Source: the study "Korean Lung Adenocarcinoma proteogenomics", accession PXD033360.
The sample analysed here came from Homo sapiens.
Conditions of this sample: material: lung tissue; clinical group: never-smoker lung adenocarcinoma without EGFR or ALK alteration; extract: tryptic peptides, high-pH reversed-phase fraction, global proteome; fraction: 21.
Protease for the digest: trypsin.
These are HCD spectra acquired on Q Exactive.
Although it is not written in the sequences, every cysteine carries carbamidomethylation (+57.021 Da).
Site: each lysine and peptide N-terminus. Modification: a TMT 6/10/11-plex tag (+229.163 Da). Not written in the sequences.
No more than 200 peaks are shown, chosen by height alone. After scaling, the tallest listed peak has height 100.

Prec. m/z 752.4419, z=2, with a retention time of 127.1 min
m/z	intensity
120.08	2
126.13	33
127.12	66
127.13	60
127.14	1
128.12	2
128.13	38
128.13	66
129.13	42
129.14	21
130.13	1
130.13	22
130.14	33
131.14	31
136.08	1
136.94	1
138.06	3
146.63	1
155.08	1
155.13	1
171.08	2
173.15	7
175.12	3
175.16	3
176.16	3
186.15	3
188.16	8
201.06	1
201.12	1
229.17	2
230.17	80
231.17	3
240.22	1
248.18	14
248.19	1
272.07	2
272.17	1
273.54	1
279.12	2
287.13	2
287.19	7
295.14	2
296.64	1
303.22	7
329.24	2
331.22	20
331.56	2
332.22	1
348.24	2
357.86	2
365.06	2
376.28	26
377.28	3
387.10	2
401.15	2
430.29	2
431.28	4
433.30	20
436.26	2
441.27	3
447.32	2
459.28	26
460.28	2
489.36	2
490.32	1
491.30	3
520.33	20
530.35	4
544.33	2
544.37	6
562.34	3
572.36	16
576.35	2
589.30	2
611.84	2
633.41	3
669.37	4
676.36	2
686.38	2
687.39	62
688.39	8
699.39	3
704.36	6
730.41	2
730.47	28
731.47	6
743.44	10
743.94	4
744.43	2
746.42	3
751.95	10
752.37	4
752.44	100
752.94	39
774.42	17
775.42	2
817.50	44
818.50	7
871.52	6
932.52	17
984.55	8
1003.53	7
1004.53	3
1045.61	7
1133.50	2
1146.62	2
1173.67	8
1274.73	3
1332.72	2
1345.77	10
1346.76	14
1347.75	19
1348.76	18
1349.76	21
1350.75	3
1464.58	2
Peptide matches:
  TQIDSPLSGK (prob. 99%)
Modified residues: only the fixed ones
Mass error: -1.2 ppm
Protein match: Vascular cell adhesion protein 1 (VCAM1, P19320)
Taxon: Homo sapiens
Stretches of unproven order: none
Peak identities: 126.13 is tag reporter | 127.12 is tag reporter | 127.13 is tag reporter | 127.14 is tag reporter | 128.12 is tag reporter | 128.13 is tag reporter | 128.13 is tag reporter | 129.13 is tag reporter | 129.14 is tag reporter | 130.13 is tag reporter | 130.13 is tag reporter | 130.14 is tag reporter | 131.14 is tag reporter | 201.12 is int(LS) | 230.17 is tag ion | 231.17 is tag ion 13C | 303.22 is a1 | 331.22 is b1 | 332.22 is b1 13C | 376.28 is y1 | 377.28 is y1 13C | 431.28 is a2 | 433.30 is y2 | 441.27 is b2-H2O | 459.28 is b2 | 460.28 is b2 13C | 520.33 is y3 | 544.37 is a3 | 572.36 is b3 | 633.41 is y4 | 669.37 is b4-H2O | 687.39 is b4 | 688.39 is b4 13C | 730.47 is y5 | 731.47 is y5 13C | 743.44 is parent-H2O 2+ | 743.94 is parent-H2O 2+ 13C | 744.43 is parent-H2O 2+ 13C2 | 746.42 is a5 | 752.44 is parent 2+ | 752.94 is parent 2+ 13C | 774.42 is b5 | 775.42 is b5 13C | 817.50 is y6 | 818.50 is y6 13C | 932.52 is y7 | 984.55 is b7 | 1045.61 is y8 | 1173.67 is y9